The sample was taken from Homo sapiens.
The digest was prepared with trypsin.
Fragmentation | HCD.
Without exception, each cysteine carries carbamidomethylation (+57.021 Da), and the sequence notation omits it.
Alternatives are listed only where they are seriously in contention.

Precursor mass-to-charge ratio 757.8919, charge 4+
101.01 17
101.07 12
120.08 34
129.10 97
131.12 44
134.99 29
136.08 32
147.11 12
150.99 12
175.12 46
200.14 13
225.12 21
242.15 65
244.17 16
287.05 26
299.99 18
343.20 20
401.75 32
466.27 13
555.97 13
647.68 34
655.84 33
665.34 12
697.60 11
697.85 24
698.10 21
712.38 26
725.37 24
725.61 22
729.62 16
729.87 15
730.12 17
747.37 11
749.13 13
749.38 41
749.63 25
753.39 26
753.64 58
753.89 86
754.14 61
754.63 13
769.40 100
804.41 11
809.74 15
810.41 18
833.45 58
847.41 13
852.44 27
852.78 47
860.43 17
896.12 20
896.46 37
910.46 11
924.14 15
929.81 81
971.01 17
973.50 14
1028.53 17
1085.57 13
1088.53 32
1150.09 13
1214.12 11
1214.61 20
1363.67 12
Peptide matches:
* LQTMKEELDFQKNIYSEELRETKR (0.99)
Elemental formula: C131H214N36O44S
Monoisotopic mass: 3027.5335 Da
Error: +1.6 ppm
Bonds covered: 15 of 23
Measured neutral mass: 3027.538 Da
Order taken from the database: F10-Q11, Y15-E17, L19-K23
Peak assignments:
175.12 → y1
401.75 → y6 2+
466.27 → y7 2+
655.84 → y10 2+
712.38 → y11 2+
769.40 → y12 2+
833.45 → y13 2+
555.97 → y13 3+
971.01 → y15 2+
647.68 → y15 3+
1028.53 → y16 2+
1214.12 → y19 2+
809.74 → y19 3+
852.44 → y20 3+
896.12 → y21 3+
929.81 → y22 3+
697.60 → y22 4+
729.62 → y23 4+
242.15 → b2
343.20 → b3
860.43 → b7
973.50 → b8
1088.53 → b9
1363.67 → b11
225.12 → b2-NH3
753.39 → parent-H2O 4+
753.64 → parent-NH3 4+
101.07 → Imm-Q
120.08 → Imm-F
136.08 → Imm-Y
697.85 → y22 4+ isotope
698.10 → y22 4+ 2nd isotope
729.87 → y23 4+ isotope
730.12 → y23 4+ 2nd isotope
753.89 → parent-NH3 4+ isotope
754.14 → parent-NH3 4+ 2nd isotope
852.78 → y20 3+ isotope
896.46 → y21 3+ isotope
1214.61 → y19 2+ isotope